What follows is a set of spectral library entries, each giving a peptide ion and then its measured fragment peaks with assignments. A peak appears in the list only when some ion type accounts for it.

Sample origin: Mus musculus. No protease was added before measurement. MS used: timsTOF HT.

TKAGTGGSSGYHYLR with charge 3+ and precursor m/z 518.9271
(257.162 5) <KAG internal>,(404.714 11) <y_6^2+>,(448.222 6) <y_7^2+>,
(451.265 37) <y_3>,(485.245 16) <y_14^3+>,(548.763 17) <y_10^2+>,
(588.320 14) <y_4>,(590.781 9) <y_11-NH3^2+>,(599.284 7) <y_11^2+>,
(618.790 14) <y_12-H2O^2+>,(627.797 76) <y_12^2+>,(654.306 20) <y_13-H2O^2+>,
(654.810 21) <y_13-NH3^2+>,(663.314 100) <y_13^2+>,(729.356 7) <b_9-H2O>,
(747.365 7) <b_9>,(751.398 9) <y_5>,(808.418 6) <y_6>,
(895.447 24) <y_7>,(982.469 11) <y_8>,(1096.513 9) <y_10>
Estimated confidence: almost certain